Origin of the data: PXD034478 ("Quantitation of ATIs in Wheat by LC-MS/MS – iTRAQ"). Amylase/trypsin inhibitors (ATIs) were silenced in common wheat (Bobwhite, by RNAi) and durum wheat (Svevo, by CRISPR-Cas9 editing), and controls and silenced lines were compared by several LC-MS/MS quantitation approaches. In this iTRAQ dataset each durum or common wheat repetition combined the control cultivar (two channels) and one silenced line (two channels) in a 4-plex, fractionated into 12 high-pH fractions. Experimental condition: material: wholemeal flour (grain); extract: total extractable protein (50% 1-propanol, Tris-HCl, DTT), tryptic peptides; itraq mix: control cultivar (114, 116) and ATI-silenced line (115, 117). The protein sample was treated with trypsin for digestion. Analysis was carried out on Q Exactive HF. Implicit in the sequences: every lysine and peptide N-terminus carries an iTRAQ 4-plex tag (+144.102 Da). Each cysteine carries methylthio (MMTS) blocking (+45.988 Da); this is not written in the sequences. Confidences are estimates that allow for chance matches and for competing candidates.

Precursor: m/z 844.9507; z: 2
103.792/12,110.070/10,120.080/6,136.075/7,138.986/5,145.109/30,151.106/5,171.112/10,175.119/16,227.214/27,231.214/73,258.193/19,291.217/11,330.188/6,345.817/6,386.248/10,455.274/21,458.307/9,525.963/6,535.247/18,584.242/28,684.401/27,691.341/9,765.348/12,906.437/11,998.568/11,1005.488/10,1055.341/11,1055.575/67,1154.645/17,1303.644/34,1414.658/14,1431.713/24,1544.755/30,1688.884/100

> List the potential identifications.
1) LQCVGSQVPEAVLR (almost certain)

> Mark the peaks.
175.119	y1 +R
458.307	y4 +AVL
684.401	y6 +PE
998.568	y9 +SQV
1055.575	y10 +G
1154.645	y11 +V
1303.644	y12 +C
1431.713	y13 +Q
258.193	b1 +L
386.248	b2 +Q
535.247	b3 +C
691.341	b5 +VG
906.437	b7 +SQ
1005.488	b8 +V
1414.658	y13-NH3
1688.884	parent
171.112	internal AV
145.109	whole tag

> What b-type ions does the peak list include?
b1, b2, b3, b5, b7 and b8.

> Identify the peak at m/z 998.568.
At m/z 998.568: y9, corresponding to the last 9 residues (SQVPEAVLR), charge 1+.

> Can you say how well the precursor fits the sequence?
Compared with the calculated m/z (844.9508), the error amounts to -0.2 ppm.